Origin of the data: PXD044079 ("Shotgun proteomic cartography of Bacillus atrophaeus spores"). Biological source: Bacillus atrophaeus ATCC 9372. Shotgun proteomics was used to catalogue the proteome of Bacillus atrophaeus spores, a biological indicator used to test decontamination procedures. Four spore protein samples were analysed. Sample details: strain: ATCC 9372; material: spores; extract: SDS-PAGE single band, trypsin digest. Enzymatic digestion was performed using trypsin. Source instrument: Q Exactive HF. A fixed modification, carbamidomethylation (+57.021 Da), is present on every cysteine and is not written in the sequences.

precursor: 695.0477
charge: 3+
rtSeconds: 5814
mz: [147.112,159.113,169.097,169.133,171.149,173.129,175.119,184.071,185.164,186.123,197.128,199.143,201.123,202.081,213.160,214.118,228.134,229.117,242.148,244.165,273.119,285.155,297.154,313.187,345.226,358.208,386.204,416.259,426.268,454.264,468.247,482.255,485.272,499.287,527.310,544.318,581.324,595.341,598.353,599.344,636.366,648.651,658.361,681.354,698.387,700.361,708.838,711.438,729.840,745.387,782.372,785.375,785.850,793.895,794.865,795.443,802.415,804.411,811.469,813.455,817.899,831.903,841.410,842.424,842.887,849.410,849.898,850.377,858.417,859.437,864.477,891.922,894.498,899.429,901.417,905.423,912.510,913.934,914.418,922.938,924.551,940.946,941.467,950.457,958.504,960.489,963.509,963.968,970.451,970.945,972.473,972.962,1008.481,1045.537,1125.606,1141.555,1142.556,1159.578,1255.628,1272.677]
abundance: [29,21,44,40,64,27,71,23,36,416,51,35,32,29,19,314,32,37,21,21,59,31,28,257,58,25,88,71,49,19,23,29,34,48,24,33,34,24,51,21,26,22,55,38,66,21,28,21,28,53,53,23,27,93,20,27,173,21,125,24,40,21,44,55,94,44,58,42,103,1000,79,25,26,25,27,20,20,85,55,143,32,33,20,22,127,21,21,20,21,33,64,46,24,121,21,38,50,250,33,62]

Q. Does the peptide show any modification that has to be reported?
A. Modifications to report: none.

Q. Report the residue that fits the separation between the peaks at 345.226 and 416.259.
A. The match is alanine (A): gap 71.033, residue mass 71.037.

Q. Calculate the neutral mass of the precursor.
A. In daltons, 2082.121, from (m/z − 1.00728) × 3.

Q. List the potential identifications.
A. NVVITGNIINSVGGSNQAGIR
P(correct): 99%
Runners-up: -

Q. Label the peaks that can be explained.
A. y1 (175.119); y3 (345.226); y4 (416.259); y5 (544.318); y6 (658.361); y7 (745.387); y8 (802.415); y9 (859.437); y10 (958.504); y11 (1045.537); y12 (1159.578); b2 (214.118); b3 (313.187); b4 (426.268); b7 (698.387); b8 (811.469); b9 (924.551); y12-NH3 (1142.556); y13-NH3 (1255.628); b7-NH3 (681.354); a2 (186.123); internal VV-CO (171.149); internal NS-H2O (184.071); internal VI-CO (185.164); internal VV (199.143); internal NS (202.081); internal VI (213.160); internal NI (228.134); internal AGI (242.148); internal TGN (273.119); internal GNI (285.155); internal ITGN (386.204)

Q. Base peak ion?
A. The peak at m/z 859.437 is assigned to y9, which represents the last 9 residues (GGSNQAGIR), charge 1+.

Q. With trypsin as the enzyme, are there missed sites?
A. None present.